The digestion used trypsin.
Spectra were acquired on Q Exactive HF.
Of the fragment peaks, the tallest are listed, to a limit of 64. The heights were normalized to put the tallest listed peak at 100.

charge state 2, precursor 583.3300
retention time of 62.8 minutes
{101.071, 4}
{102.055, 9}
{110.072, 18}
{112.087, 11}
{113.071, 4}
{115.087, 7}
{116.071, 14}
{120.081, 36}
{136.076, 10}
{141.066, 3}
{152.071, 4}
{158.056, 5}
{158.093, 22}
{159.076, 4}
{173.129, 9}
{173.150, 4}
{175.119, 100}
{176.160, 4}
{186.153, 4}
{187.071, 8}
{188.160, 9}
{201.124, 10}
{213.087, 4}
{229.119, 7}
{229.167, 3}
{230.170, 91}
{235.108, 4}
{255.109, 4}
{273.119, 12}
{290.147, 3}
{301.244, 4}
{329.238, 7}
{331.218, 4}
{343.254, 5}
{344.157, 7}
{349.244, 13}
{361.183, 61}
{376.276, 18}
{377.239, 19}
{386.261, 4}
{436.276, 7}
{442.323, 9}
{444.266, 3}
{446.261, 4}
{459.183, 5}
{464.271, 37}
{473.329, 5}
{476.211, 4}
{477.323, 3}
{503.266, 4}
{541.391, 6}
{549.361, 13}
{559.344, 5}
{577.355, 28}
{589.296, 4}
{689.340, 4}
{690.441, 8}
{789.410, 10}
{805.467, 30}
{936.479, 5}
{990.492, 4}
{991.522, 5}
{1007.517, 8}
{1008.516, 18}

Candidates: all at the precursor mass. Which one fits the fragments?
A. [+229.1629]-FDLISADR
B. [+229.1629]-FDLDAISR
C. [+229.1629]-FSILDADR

The peptide is [+229.1629]-FSILDADR (C). Ion matches (b and y): 7 for A, 4 for B and 12 for C.

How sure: high
Identified fragments: 175.12 -> y1 | 230.17 -> intact tag | 361.18 -> y3 | 464.27 -> b2 | 120.08 -> imm(F) | 805.47 -> b5 | 577.36 -> b3 | 158.09 -> y1-17 | 377.24 -> b1 | 549.36 -> a3 | 349.24 -> a1 | 273.12 -> y2-17 | 112.09 -> imm(R-17) | 789.41 -> y7 | 201.12 -> internal SI | 173.13 -> internal SI-28 | 690.44 -> b4 | 187.07 -> internal DA | 344.16 -> y3-17 | 436.28 -> a2 | 229.12 -> internal LD | 991.52 -> b7 | 559.34 -> b3-18 | 459.18 -> y4-17 | 446.26 -> b2-18 | 476.21 -> y4 | 589.30 -> y5 | 159.08 -> internal DA-28 | 290.15 -> y2